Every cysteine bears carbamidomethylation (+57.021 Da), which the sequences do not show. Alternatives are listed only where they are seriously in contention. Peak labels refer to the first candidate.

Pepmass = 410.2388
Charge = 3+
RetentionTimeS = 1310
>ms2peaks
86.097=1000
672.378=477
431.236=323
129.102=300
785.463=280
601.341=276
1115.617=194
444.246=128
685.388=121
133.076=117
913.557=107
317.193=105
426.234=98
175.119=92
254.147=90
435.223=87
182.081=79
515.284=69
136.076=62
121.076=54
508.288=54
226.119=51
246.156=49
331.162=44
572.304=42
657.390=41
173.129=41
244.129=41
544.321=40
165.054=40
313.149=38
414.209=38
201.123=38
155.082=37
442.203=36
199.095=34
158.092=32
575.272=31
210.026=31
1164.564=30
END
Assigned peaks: y1 (175.12), y2 (246.16), y3 (317.19), y4 (431.24), y5 (544.32), y6 (601.34), y7 (672.38), y8 (785.46), y9 (913.56), y11 (1115.62), b2 (201.12), b4 (444.25), b7 (685.39), y1-17 (158.09), y4-17 (414.21), b4-18 (426.23), a2 (173.13), a7 (657.39), int. DK (244.13), int. SDK-18 (313.15), int. SDK (331.16), L/I immonium (86.10)
Top candidate: ISDKLAGINAAR, 0.99
PTMs: none
Formula: C52H93N17O17
Error: +0.8 ppm
Backbone bonds with an ion: 11 of 11
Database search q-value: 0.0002
Neutral mass: 1227.695 Da
Order not fixed by the main ion series: none

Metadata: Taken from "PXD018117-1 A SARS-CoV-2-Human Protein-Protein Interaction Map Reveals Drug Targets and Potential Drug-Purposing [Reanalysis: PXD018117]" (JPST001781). The peptides come from proteins digested with trypsin. Tandem mass spectra were obtained on Q Exactive Plus.